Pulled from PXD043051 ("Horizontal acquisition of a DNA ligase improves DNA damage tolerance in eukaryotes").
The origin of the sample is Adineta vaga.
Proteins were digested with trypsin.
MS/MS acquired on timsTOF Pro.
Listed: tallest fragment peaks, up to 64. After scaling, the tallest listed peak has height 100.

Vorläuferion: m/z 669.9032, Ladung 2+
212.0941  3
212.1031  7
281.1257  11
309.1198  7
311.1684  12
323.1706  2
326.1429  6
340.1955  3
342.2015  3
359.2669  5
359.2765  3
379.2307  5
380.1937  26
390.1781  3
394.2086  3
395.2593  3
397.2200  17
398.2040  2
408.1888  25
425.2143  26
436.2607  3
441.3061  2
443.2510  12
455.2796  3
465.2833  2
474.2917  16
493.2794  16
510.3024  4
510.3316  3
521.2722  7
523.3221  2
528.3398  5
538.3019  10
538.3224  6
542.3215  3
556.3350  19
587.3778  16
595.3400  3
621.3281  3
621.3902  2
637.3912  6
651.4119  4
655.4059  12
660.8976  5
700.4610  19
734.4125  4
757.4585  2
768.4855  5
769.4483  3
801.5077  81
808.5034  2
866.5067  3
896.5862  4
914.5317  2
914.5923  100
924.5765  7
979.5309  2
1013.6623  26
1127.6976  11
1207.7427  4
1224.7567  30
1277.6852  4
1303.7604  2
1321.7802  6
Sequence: GGPNVITLLDIVK
Estimated probability: 0.99
Elemental formula: C61H107N15O18 | Calculated mass: 1337.7919 Da | Error: -0.0 ppm | Explained intensity: 68% | Cleavages seen: 9 of 12 | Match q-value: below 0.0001 | Precursor neutral mass: 1337.792 Da | Residues the ladder does not order: I11-K13
What each peak is: 359.27: y(3), 474.29: y(4), 587.38: y(5), 700.46: y(6), 801.51: y(7), 914.59: y(8), 1013.66: y(9), 1127.70: y(10), 1224.76: y(11), 212.10: b(3), 326.14: b(4), 425.21: b(5), 538.30: b(6), 896.59: y(8)-H2O, 309.12: b(4)-NH3, 408.19: b(5)-NH3, 521.27: b(6)-NH3, 734.41: b(8)-H2O, 397.22: a(5), 510.30: a(6), 660.90: prec-H2O++, 342.20: LLD internal, 441.31: ITLL internal, 443.25: TLLD internal